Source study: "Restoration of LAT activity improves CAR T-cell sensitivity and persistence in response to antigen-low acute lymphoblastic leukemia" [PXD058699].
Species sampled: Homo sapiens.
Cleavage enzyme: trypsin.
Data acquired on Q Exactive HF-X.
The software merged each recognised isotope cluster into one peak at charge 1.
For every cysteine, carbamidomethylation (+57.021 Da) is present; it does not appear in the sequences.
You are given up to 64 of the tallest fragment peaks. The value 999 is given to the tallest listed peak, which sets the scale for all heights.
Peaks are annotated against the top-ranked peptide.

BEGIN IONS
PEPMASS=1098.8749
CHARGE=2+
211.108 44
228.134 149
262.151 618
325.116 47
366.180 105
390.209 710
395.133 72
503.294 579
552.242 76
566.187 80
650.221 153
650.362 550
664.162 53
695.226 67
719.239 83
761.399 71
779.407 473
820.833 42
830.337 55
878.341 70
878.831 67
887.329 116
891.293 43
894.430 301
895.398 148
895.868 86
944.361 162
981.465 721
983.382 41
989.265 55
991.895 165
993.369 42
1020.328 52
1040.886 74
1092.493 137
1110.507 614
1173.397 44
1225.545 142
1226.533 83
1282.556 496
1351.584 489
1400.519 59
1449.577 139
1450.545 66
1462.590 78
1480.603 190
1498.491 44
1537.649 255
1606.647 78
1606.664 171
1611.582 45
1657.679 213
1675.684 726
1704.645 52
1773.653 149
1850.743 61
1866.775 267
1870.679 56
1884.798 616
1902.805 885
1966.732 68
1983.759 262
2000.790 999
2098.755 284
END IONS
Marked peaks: [(262.151, "y2 +SR"), (390.209, "y3 +Q"), (503.294, "y4 +L"), (650.362, "y5 +F"), (779.407, "y6 +E"), (894.430, "y7 +D"), (981.465, "y8 +S"), (1110.507, "y9 +E"), (1225.545, "y10 +D"), (1282.556, "y11 +G"), (228.134, "b2 +IN"), (395.133, "b3 +S(+79.97)"), (761.399, "y6-H2O"), (1092.493, "y9-H2O"), (1351.584, "y12-H3PO4"), (1537.649, "y14-H3PO4"), (1704.645, "y15-H3PO4"), (211.108, "b2-NH3"), (650.221, "b6-H3PO4"), (989.265, "b9-H3PO4")]
Putative peptide: INS(+79.97)S(+79.97)GES(+79.97)GDESDEFLQSR
ID confidence: 0.99
Competing matches: -
Modified residues: phosphorylation on S3, phosphorylation on S4 and phosphorylation on S7 | Elemental formula: C78H124N23O45P3 | Intensity explained: 48% | Backbone bonds with an ion: 12 of 17 | Protein match: Eukaryotic translation initiation factor 5B (EIF5B, O60841) | Order taken from the database: I1-N2, S4-S7, S17-R18